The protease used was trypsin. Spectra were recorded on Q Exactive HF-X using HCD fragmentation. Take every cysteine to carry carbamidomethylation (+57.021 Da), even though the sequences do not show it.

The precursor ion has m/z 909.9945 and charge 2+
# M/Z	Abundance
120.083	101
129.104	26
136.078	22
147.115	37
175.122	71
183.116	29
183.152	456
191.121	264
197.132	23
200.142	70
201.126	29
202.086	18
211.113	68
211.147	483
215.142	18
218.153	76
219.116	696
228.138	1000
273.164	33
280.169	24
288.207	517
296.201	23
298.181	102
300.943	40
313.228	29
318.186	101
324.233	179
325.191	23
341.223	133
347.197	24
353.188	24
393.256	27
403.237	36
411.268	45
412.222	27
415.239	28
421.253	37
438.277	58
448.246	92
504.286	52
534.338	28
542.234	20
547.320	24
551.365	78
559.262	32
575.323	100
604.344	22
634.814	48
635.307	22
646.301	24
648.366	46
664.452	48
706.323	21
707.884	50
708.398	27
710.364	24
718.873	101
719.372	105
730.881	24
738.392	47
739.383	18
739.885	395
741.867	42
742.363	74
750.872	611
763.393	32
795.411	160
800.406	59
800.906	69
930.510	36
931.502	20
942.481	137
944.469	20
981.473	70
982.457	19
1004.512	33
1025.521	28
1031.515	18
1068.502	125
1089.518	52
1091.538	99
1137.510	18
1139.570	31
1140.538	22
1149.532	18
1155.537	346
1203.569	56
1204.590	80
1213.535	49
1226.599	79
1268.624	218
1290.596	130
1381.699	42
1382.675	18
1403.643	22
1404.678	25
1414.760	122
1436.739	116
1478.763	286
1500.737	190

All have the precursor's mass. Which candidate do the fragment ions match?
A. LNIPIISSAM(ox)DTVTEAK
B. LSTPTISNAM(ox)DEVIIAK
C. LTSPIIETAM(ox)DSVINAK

Candidate A: LNIPIISSAM(ox)DTVTEAK.

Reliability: 99%
Annotation:
147.115 y(1)
218.153 y(2)
347.197 y(3)
448.246 y(4)
547.320 y(5)
648.366 y(6)
763.393 y(7)
981.473 y(9)
1068.502 y(10)
1155.537 y(11)
1268.624 y(12)
634.814 y(12)++
1381.699 y(13)
1478.763 y(14)
739.885 y(14)++
228.138 b(2)
341.223 b(3)
438.277 b(4)
551.365 b(5)
664.452 b(6)
129.104 y(1)-H2O
201.126 y(2)-NH3
1091.538 y(11)-CH4SO
1414.760 y(14)-CH4SO
707.884 y(14)-CH4SO++
730.881 y(14)-H2O++
211.113 b(2)-NH3
421.253 b(4)-NH3
534.338 b(5)-NH3
200.142 a(2)
313.228 a(3)
324.233 internal IPI
325.191 internal NIP
411.268 internal PIIS